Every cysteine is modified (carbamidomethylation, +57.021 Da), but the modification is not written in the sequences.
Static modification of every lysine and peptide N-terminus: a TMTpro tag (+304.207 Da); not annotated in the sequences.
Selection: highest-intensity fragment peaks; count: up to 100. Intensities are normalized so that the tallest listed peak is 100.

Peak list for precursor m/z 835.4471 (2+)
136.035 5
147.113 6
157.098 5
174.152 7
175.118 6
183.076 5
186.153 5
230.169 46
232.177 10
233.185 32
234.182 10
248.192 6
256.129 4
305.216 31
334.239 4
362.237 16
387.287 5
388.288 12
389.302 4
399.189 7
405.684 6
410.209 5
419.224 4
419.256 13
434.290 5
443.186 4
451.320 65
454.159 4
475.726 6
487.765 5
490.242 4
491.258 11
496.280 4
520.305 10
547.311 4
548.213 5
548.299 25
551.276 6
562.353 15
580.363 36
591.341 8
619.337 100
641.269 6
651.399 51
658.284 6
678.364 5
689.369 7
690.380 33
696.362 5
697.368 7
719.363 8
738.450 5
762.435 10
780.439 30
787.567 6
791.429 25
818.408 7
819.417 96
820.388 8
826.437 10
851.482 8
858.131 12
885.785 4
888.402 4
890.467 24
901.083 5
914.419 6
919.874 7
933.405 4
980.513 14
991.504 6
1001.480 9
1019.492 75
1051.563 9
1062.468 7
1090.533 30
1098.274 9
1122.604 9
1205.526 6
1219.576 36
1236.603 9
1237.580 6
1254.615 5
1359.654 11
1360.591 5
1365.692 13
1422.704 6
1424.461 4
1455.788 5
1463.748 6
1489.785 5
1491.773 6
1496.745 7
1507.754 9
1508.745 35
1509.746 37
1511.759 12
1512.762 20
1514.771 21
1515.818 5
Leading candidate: GGEAAEAEAEK [0.99]
Modified residues: only the fixed ones | Chemical formula: C58[13C]14H118N14[15N]4O26 | Monoisotopic mass: 1668.8816 Da | Intensity explained: 55% | Species: Homo sapiens | Residues whose order the peaks leave open: none
Explained peaks:
ion	m/z
y1	451.320
y2	580.363
y3	651.399
y4	780.439
y5	851.482
y6	980.513
y7	1051.563
y8	1122.604
b1	362.237
b2	419.256
b3	548.299
b4	619.337
b5	690.380
b6	819.417
b7	890.467
b8	1019.492
b9	1090.533
b10	1219.576
y1-NH3	434.290
y2-H2O	562.353
y4-H2O	762.435
b8-H2O	1001.480
a1	334.239
a3	520.305
a4	591.341
a8	991.504
precursor-H2O++	826.437
tag ion	305.216

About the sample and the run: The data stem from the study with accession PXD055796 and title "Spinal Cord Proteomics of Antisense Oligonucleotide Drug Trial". Taxonomy: Homo sapiens. Sample conditions: run type: fraction series; material: spinal cord tissue; extract: high-pH reversed-phase peptide fraction; fraction: 25. Digestion of the proteins employed trypsin. Tandem mass spectra were obtained on Orbitrap Astral by means of HCD fragmentation.